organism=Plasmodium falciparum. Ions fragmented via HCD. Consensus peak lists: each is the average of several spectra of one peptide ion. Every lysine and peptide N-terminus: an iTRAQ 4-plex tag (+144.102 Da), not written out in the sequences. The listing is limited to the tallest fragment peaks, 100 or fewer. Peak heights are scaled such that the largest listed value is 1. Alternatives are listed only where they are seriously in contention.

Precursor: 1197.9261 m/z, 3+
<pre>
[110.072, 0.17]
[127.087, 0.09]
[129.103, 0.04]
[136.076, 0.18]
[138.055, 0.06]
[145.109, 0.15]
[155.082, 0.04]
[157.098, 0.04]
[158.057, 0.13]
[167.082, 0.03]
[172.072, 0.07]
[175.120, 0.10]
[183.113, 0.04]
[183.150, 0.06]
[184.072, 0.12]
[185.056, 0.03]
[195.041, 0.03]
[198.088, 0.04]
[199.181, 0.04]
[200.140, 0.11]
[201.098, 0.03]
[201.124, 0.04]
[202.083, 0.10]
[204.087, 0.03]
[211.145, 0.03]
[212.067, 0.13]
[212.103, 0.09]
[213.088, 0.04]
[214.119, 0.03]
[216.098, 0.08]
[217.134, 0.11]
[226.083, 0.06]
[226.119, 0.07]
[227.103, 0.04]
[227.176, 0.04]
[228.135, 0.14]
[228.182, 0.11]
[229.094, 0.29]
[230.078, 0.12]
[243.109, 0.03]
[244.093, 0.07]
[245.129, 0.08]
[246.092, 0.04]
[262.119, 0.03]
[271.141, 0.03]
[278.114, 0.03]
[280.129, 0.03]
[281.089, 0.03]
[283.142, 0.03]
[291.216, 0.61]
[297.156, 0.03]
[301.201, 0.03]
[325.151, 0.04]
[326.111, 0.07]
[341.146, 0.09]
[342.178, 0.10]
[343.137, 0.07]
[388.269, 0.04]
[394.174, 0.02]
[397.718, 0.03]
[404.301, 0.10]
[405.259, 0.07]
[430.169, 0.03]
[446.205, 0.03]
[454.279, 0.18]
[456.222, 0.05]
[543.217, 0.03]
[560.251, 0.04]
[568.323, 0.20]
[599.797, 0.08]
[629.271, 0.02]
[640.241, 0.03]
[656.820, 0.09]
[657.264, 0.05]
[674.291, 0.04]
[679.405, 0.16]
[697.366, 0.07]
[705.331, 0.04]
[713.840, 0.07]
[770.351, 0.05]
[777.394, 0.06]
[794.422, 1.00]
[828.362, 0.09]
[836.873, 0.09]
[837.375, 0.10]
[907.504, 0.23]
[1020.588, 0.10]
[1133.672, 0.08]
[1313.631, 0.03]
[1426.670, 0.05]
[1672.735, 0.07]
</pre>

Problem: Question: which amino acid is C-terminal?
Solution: K, lysine.

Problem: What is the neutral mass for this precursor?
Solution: 3590.756 Da, obtained as 3 × (m/z − 1.00728).

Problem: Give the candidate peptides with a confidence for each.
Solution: KFDDSTTDNNMDPFSNNNIIILPENYK
Chance of being right: 0.99

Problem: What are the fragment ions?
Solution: 136.08 [imm Y]; 145.11 [intact tag]; 183.15 [internal LP-CO]; 184.07 [internal SN-H2O]; 199.18 [internal II-CO]; 200.14 [internal NI-CO]; 201.10 [internal NN-CO]; 202.08 [internal SN]; 211.15 [internal LP]; 213.09 [internal DP]; 216.10 [internal EN-CO]; 217.13 [internal PF-CO]; 226.08 [internal EN-H2O]; 227.10 [internal PE]; 227.18 [internal II]; 228.14 [internal NI]; 229.09 [internal NN]; 230.08 [internal DN]; 244.09 [internal EN]; 245.13 [internal PF]; 246.09 [internal NM]; 278.11 [internal NY]; 291.22 [y(1)]; 341.15 [internal PEN]; 342.18 [internal NNI]; 343.14 [internal NNN]; 397.72 [b(4)²⁺]; 430.17 [internal SNNN]; 446.21 [internal PFSN]; 454.28 [y(2)]; 456.22 [internal NNNI]; 560.25 [internal PFSNN]; 568.32 [y(3)]; 599.80 [b(8)²⁺]; 656.82 [b(9)²⁺]; 674.29 [internal PFSNNN]; 679.41 [b(3)]; 697.37 [y(4)]; 705.33 [b(10)-NH3²⁺]; 713.84 [b(10)²⁺]; 770.35 [b(11)-H2O²⁺]; 828.36 [b(12)-NH3²⁺]; 836.87 [b(12)²⁺]; 837.38 [b(12)²⁺ 13C]; 907.50 [y(6)]; 1020.59 [y(7)]; 1133.67 [y(8)]; 1426.67 [b(10)]; 1672.74 [b(12)]

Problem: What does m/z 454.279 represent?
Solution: That's y(2) at m/z 454.279, in other words the last 2 residues (YK), charge 1+.